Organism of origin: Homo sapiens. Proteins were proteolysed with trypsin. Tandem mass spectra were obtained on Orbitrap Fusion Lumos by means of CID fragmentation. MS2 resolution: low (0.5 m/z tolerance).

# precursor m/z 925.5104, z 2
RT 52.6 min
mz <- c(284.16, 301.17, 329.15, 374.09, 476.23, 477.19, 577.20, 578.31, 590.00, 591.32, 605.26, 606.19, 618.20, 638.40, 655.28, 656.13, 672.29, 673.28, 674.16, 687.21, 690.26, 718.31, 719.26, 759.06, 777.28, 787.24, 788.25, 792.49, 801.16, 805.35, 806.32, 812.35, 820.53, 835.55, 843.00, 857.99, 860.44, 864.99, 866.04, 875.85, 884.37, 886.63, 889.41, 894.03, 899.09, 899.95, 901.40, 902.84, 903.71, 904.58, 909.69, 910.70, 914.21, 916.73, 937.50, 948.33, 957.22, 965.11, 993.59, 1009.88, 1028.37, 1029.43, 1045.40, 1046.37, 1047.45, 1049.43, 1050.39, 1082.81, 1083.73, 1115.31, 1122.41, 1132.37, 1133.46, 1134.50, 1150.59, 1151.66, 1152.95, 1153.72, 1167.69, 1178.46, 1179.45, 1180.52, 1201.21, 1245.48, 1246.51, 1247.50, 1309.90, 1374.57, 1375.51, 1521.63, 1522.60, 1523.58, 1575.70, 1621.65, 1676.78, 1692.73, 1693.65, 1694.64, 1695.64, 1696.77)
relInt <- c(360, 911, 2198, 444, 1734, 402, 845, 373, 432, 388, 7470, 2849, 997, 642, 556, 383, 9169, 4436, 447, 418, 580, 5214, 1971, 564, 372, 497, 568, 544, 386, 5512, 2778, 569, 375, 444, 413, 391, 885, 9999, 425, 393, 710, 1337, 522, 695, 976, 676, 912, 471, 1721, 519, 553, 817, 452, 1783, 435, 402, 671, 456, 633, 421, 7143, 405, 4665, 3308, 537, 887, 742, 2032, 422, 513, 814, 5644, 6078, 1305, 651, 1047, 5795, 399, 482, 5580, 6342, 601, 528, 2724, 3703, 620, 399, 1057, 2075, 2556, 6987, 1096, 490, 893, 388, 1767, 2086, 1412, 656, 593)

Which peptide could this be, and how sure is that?
[TMT6plex]-VFEISPFEPWITR
Match confidence: very high, 99%
Could also be: none in contention

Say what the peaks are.
672.29: y5
948.33: y7
1045.40: y8
1132.37: y9
1245.48: y10
1374.57: y11
1521.63: y12
329.15: b1
476.23: b2
605.26: b3
718.31: b4
805.35: b5
1049.43: b7
1178.46: b8
655.28: y5-NH3
1028.37: y8-NH3
787.24: b5-H2O
884.37: b6-H2O
301.17: a1
577.20: a3
690.26: a4
777.28: a5
1150.59: a8
477.19: b2 M+1
606.19: b3 M+1
673.28: y5 M+1
719.26: b4 M+1
806.32: b5 M+1
1029.43: y8-NH3 M+1
1046.37: y8 M+1
1050.39: b7 M+1

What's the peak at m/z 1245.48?
Ion y10 is the peak at m/z 1245.48: the last 10 residues (ISPFEPWITR), charge 1+.

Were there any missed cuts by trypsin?
No.

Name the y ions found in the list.
y5, y7, y8, y9, y10, y11 and y12.